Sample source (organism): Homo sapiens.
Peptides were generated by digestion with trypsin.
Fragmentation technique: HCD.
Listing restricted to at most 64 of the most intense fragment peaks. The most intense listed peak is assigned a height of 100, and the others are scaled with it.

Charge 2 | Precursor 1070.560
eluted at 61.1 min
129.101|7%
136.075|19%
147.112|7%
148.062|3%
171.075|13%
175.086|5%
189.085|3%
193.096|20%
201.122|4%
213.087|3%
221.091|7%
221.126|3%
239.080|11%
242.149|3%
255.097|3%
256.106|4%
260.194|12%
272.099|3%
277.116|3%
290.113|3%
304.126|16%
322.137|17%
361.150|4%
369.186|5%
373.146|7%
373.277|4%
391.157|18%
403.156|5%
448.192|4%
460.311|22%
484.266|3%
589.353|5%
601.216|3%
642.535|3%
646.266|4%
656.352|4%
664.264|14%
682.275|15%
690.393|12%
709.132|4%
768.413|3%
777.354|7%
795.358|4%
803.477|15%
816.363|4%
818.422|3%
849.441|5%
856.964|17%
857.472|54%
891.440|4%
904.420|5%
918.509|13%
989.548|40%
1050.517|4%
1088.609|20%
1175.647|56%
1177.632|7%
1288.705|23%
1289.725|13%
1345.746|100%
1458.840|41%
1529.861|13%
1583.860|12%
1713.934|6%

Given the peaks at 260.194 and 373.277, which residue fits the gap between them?
It works out to 113.083, which fits leucine or isoleucine (L/I) (residue mass 113.084).

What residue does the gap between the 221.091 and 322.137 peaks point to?
The interval measures 101.046 and matches threonine (T), residue mass 101.048.

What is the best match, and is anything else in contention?
GYTSWGISLSVADLTESILK [confident]

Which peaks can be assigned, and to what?
| m/z | ion |
|---|---|
| 129.101 | y1-18 |
| 136.075 | imm Y |
| 147.112 | y1 |
| 171.075 | internal TS-18 |
| 189.085 | internal TS |
| 193.096 | a2 |
| 201.122 | internal IS |
| 221.091 | b2 |
| 260.194 | y2 |
| 304.126 | b3-18 |
| 322.137 | b3 |
| 373.277 | y3 |
| 391.157 | b4-18 |
| 460.311 | y4 |
| 589.353 | y5 |
| 690.393 | y6 |
| 803.477 | y7 |
| 857.472 | y16-18(2+) |
| 918.509 | y8 |
| 989.548 | y9 |
| 1088.609 | y10 |
| 1175.647 | y11 |
| 1713.934 | y16-18 |

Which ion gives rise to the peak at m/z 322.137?
The peak at m/z 322.137 belongs to b3, i.e. the first 3 residues (GYT), charge 1+.

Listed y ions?
y1, y2, y3, y4, y5, y6, y7, y8, y9, y10 and y11.

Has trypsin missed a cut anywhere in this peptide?
No site was missed.

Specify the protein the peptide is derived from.
L-lactate dehydrogenase A-like 6A (LDHAL6A, Q6ZMR3), residues 246 to 265.